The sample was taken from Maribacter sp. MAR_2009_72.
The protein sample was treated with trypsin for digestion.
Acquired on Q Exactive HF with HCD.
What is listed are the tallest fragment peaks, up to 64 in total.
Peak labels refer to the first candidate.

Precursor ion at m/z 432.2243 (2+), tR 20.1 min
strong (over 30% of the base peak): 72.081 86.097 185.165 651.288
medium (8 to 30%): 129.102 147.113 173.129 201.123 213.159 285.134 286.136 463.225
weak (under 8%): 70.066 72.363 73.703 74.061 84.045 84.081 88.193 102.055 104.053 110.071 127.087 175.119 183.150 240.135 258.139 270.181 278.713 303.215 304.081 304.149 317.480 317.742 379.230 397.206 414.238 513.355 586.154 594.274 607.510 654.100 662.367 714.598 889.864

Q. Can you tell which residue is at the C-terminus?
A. Arginine [R].

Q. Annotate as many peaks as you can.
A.
y1 +R: 175.119
y4 +SNS: 463.225
y6 +GM: 651.288
b2 +VI: 213.159
b3 +G: 270.181
a2: 185.165
immonium V: 72.081
immonium L/I: 86.097
immonium M: 104.053

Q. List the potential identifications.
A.
1) VIGMSNSR (0.90)

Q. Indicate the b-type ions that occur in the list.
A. b2 and b3.

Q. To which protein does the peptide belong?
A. Aspartate kinase (SAMN05192540_0026, A0A1H4J1U7, Maribacter dokdonensis), residues 499 to 506 (other genes whose proteins hold it: 1).